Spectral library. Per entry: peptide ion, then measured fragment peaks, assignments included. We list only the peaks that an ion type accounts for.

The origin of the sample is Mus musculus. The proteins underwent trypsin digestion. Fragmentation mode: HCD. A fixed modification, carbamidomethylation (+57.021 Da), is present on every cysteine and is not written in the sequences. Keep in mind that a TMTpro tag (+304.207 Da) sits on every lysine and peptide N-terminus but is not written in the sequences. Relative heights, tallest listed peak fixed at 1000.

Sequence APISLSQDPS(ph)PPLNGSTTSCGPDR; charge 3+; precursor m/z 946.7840
	376.253[1000] <b(1)>
	1362.616[535] <y(13) iso1>
	1116.624[527] <b(8)>
	730.339[480] <y(14)++ iso1>
	1361.614[453] <y(13)>
	1037.433[418] <y(10)>
	673.422[405] <b(4)>
	586.390[382] <b(3)>
	1151.477[371] <y(11)>
	729.838[345] <y(14)++>
	786.506[219] <b(5)>
	655.411[211] <b(4)-H2O>
	305.215[203] <whole tag>
	175.119[192] <y(1)>
	444.221[162] <y(4)>
	348.257[161] <a(1)>
	1344.593[156] <y(13)-NH3>
	1625.745[149] <y(16)-H3PO4 iso1>
	691.284[149] <y(6)>
	873.539[142] <b(6)>
	1264.562[141] <y(12)>
	980.412[131] <y(9)>
	893.380[130] <y(8)>
	558.395[115] <a(3)>
	792.333[114] <y(7)>
	1624.742[100] <y(16)-H3PO4>
	768.495[94] <b(5)-H2O>
	331.126[94] <int. SQD>
Probability: 99%

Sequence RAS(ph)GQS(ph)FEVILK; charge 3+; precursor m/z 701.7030
	564.405[1000] <y(2)>
	451.321[988] <y(1)>
	677.489[566] <y(3)>
	615.287[302] <b(8)-H3PO4++>
	301.191[252] <b(3)-H3PO4++>
	776.558[231] <y(4)>
	477.231[207] <b(6)-H3PO4++>
	442.720[207] <b(5)++>
	664.821[194] <b(9)-H3PO4++>
	305.215[144] <whole tag>
Probability: 99%

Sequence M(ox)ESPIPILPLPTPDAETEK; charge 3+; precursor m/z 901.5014
	878.462[1000] <b(5)>
	183.149[574] <int. PI-CO>
	211.144[453] <int. PI>
	1093.570[424] <y(7)>
	451.321[408] <y(1)>
	814.464[381] <b(5)-CH4SO>
	668.326[368] <b(3)>
	1291.672[359] <y(9)>
	681.411[326] <y(3)>
	1088.599[286] <b(7)>
	580.363[276] <y(2)>
	547.289[218] <y(7)++>
	850.467[215] <a(5)>
	810.454[206] <y(4)>
	881.491[202] <y(5)>
	646.340[177] <y(9)++>
	213.087[165] <int. PD>
	1201.682[160] <b(8)>
	324.229[156] <int. IPI>
	413.168[132] <int. PDAE>
	604.327[126] <b(3)-CH4SO>
	650.314[117] <b(3)-H2O>
	305.215[116] <whole tag>
	1024.601[114] <b(7)-CH4SO>
	199.108[111] <int. PT>
	581.293[109] <b(2)>
	284.125[94] <int. PDA>
	171.113[87] <int. PT-CO>
	185.092[84] <int. SP>
Probability: 99%

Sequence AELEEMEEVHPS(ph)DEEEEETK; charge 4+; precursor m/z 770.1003
	451.321[1000] <y(1)>
	552.369[898] <y(2)>
	876.465[435] <b(5)>
	505.296[331] <b(2)>
	747.423[321] <b(4)>
	618.380[303] <b(3)>
	681.412[277] <y(3)>
	241.082[260] <int. EE-H2O>
	259.093[219] <int. EE>
	1021.459[214] <b(15)-H3PO4++ iso1>
	1364.660[210] <b(9)>
	1265.592[209] <b(8)>
	1085.980[206] <b(16)-H3PO4++ iso1>
	1070.447[176] <b(15)++ iso1>
	663.401[158] <y(3)-H2O>
	110.072[140] <imm H>
	751.363[127] <b(10)++>
	1020.958[126] <b(15)-H3PO4++>
	1005.926[114] <b(14)++ iso1>
	305.215[108] <whole tag>
	1501.720[108] <b(10)>
	376.253[107] <b(1)>
	276.688[105] <y(2)++>
	1069.946[97] <b(15)++>
	213.088[96] <int. ET-H2O>
	1085.479[96] <b(16)-H3PO4++>
	810.455[88] <y(4)>
	231.098[82] <int. ET>
	1136.546[82] <b(7)>
	892.415[80] <b(13)-H3PO4++ iso1>
	956.436[75] <b(14)-H3PO4++>
	792.444[75] <y(4)-H2O>
	1007.505[73] <b(6)>
	1005.425[72] <b(14)++>
	891.914[64] <b(13)-H3PO4++>
	235.120[62] <int. HP>
Probability: 99%

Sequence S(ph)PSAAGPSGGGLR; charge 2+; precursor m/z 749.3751
	1026.534[1000] <y(12)>
	771.412[156] <y(9)>
	842.449[138] <y(10)>
	175.119[101] <y(1)>
	305.215[88] <whole tag>
	929.482[86] <y(11)>
	683.349[81] <y(8)-NH3>
	643.354[78] <y(7)>
	1008.524[68] <y(12)-H2O>
	740.370[53] <p-H2O++>
	757.418[51] <b(6)-H3PO4>
	629.359[45] <b(4)-H3PO4>
	1009.510[42] <y(12)-NH3>
Probability: 99%